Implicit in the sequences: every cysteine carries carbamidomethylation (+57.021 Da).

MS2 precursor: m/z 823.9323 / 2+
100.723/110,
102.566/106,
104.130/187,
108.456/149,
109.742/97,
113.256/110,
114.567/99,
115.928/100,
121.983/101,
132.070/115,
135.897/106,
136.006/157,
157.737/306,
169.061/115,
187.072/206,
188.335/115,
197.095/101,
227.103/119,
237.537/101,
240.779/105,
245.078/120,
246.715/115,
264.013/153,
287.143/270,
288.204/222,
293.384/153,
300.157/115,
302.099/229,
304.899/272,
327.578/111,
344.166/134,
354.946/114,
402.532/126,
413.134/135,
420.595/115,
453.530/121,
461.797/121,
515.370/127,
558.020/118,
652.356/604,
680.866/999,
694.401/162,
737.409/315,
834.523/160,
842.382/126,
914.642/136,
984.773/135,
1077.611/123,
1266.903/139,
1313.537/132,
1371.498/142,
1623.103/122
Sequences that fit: {"[Acetyl]-MLGPEGGEGYVVKLR": 0.99}
Monoisotopic mass: 1645.8498 Da
Intensity explained: 34%
Backbone bonds with an ion: 7 of 14
Protein match: Heterogeneous nuclear ribonucleoprotein F (Hnrnpf, Q9Z2X1)
Position in protein: 2-16
Measured neutral mass: 1645.850 Da
Marked peaks: 287.14 = b(2), 288.20 = y(2), 344.17 = b(3), 515.37 = y(4), 652.36 = y(12) 2+, 680.87 = y(13) 2+, 737.41 = y(14) 2+, 834.52 = y(7), 1077.61 = y(10)

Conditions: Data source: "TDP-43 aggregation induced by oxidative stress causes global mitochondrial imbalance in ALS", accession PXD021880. The sample comes from Mus musculus. The protease here was trypsin. Instrument | Q Exactive HF. Fragment m/z values are singly charged equivalents where a charge could be assigned, and as recorded otherwise.